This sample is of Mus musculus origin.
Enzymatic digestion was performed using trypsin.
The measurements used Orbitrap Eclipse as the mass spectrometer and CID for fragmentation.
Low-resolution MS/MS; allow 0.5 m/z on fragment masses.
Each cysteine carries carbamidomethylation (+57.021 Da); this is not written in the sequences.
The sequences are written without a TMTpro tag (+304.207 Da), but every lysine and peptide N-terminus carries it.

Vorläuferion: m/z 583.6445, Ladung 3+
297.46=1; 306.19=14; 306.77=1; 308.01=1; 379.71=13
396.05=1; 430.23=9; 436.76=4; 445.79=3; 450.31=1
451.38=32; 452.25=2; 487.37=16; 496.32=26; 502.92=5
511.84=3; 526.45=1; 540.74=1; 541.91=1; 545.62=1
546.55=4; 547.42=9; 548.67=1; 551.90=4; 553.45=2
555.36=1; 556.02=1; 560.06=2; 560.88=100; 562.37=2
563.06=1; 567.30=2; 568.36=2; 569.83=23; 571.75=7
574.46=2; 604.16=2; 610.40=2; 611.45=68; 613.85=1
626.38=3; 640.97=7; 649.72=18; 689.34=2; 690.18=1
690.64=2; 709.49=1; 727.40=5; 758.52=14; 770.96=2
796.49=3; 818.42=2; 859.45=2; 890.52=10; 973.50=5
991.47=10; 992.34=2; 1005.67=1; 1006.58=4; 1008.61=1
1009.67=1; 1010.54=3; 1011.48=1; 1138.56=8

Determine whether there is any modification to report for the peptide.
Modifications to report: none.

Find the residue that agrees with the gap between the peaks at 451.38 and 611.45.
It works out to 160.07, which fits cysteine (C) with carbamidomethylation (residue mass 160.03).

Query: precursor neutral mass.
The m/z less the proton mass (1.00728), all multiplied by 3, is 1747.912 Da.

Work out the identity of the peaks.
y1 +K	451.38
y2 +C	611.45
y2 2+	306.19
y3 +F	758.52
y3 2+	379.71
y4 +T	859.45
y4 2+	430.23
y5 2+ +Y	511.84
y6 2+ +T	562.37
b3 +SSF	626.38
b4 +T	727.40
b5 +Y	890.52
b5 2+	445.79
b6 +T	991.47
b6 2+	496.32
b7 +F	1138.56
b7 2+	569.83
b8 2+ +C	649.72
y5-H2O 2+	502.92
b5-H2O 2+	436.76
b6-H2O	973.50
b6-H2O 2+	487.37
b7-H2O 2+	560.88
b8-H2O 2+	640.97
y1 iso1	452.25
b6 iso1	992.34

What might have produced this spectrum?
SSFTYTFCK
Probability correct: 99%

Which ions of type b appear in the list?
b3, b4, b5, b6, b7 and b8.

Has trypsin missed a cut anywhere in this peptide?
It has none.